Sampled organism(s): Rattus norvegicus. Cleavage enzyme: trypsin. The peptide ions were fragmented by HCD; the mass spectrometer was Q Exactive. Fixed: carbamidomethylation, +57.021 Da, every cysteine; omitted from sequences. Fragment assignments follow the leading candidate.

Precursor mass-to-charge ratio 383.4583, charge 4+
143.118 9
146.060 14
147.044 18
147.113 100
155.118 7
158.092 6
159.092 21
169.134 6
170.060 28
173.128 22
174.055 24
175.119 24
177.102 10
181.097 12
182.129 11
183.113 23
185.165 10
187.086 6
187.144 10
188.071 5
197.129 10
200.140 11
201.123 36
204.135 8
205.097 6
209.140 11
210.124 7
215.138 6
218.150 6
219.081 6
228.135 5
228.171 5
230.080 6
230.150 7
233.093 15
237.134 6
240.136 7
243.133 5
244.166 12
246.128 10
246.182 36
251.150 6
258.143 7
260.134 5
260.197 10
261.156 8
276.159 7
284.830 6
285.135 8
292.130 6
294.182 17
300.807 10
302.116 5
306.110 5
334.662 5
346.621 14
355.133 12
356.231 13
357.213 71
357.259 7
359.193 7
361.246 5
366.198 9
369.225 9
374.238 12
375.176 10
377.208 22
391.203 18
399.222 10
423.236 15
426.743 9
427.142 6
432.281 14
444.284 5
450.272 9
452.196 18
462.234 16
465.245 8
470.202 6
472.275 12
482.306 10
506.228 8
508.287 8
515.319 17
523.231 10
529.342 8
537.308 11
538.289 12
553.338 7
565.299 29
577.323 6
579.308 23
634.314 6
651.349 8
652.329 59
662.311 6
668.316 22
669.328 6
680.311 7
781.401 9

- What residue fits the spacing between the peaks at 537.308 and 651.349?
  The residue mass of asparagine (N) is 114.043, which matches the gap of 114.041.

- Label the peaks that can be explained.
  147.113 is y1 +K; 246.182 is y2 +V; 374.238 is y3 +Q; 537.308 is y4 +Y; 651.349 is y5 +N; 508.287 is b4; 668.316 is b5 +C; 334.662 is b5 2+; 781.401 is b6 +I; 391.203 is b6 2+; 462.234 is b11 3+; 228.171 is y2-H2O; 356.231 is y3-H2O; 357.213 is y3-NH3; 634.314 is y5-NH3; 427.142 is int EHC

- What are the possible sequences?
  LKEHCIVNYQVK (99%)

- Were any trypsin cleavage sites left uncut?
  After K2; 1 in total.

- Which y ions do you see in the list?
  y1, y2, y3, y4 and y5.

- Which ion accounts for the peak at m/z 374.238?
  Ion y3 is the peak at m/z 374.238: the last 3 residues (QVK), charge 1+.